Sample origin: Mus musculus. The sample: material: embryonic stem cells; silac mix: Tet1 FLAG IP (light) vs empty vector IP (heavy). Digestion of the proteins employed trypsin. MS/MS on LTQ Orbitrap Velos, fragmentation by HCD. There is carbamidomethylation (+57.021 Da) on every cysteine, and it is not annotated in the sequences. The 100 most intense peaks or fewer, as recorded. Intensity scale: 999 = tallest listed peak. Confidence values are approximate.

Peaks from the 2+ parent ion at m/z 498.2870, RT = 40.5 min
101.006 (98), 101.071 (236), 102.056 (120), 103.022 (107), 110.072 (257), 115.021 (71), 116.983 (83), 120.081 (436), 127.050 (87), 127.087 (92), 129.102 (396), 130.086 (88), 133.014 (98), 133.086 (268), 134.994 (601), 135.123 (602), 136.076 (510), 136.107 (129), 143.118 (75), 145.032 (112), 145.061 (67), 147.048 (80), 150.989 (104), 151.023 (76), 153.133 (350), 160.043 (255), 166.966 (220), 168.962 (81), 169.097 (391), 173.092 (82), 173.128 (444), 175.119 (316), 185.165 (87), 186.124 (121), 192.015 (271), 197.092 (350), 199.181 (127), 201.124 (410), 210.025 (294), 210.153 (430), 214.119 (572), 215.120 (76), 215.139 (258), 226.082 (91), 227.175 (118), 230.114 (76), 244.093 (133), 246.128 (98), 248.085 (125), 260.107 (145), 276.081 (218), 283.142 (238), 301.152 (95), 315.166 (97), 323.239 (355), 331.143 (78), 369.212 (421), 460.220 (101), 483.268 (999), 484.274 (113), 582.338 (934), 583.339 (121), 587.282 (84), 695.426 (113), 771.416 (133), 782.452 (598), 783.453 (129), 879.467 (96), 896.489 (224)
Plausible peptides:
  VNSLVCLGK[+6.0201], 99%
Molecular formula: C36[13C]6H76N12O13S
Monoisotopic mass: 994.5577 Da
Intensity explained: 44%
Taxon: Mus musculus
Measured neutral mass: 994.559 Da
Residues the ladder does not order: none
Annotated peaks: 153.133 = y1 +K[+6.0201], 210.153 = y2 +G, 323.239 = y3 +L, 483.268 = y4 +C, 582.338 = y5 +V, 695.426 = y6 +L, 782.452 = y7 +S, 896.489 = y8 +N, 214.119 = b2 +VN, 301.152 = b3 +S, 135.123 = y1-H2O, 136.107 = y1-NH3, 879.467 = y8-NH3, 197.092 = b2-NH3, 283.142 = b3-H2O, 186.124 = a2, 315.166 = internal NSL, 331.143 = internal CLG, 460.220 = internal SLVC, 215.120 = b2 isotope, 484.274 = y4 isotope, 583.339 = y5 isotope, 783.453 = y7 isotope